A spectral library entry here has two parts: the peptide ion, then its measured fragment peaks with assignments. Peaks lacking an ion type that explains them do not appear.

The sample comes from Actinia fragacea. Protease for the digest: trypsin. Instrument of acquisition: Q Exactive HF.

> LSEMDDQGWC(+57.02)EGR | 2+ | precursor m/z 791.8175
• 102.055 → 278 (immonium E),
• 104.053 → 229 (immonium M),
• 159.091 → 80 (immonium W),
• 173.128 → 186 (a2),
• 175.119 → 225 (y1),
• 183.112 → 373 (b2-H2O),
• 199.071 → 114 (internal-SE-H2O),
• 201.123 → 314 (b2),
• 217.081 → 273 (internal-SE),
• 232.139 → 348 (y2),
• 312.155 → 638 (b3-H2O),
• 330.166 → 253 (b3),
• 361.182 → 196 (y3),
• 521.212 → 632 (y4),
• 707.291 → 216 (y5),
• 764.312 → 908 (y6),
• 875.344 → 182 (y7-NH3),
• 892.369 → 479 (y7),
• 1007.394 → 529 (y8),
• 1122.422 → 1000 (y9),
• 1253.469 → 559 (y10),
• 1382.501 → 160 (y11),
• 1469.533 → 160 (y12)
Confidence: secure

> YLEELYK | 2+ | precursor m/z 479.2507
• 102.055 → 16 (immonium E),
• 129.102 → 113 (y1-H2O),
• 130.086 → 66 (y1-NH3),
• 136.075 → 1000 (immonium Y),
• 147.112 → 134 (y1),
• 215.138 → 17 (internal-LE-CO),
• 243.133 → 35 (internal-LE),
• 249.159 → 292 (a2),
• 259.092 → 63 (internal-EE),
• 277.154 → 48 (b2),
• 292.165 → 20 (y2-H2O),
• 310.175 → 138 (y2),
• 354.165 → 28 (internal-LEE-H2O),
• 372.175 → 109 (internal-LEE),
• 406.196 → 17 (b3),
• 423.259 → 56 (y3),
• 485.258 → 23 (internal-LEEL),
• 552.301 → 56 (y4),
• 663.328 → 51 (y5-H2O),
• 681.343 → 234 (y5),
• 794.427 → 148 (y6)
Confidence: secure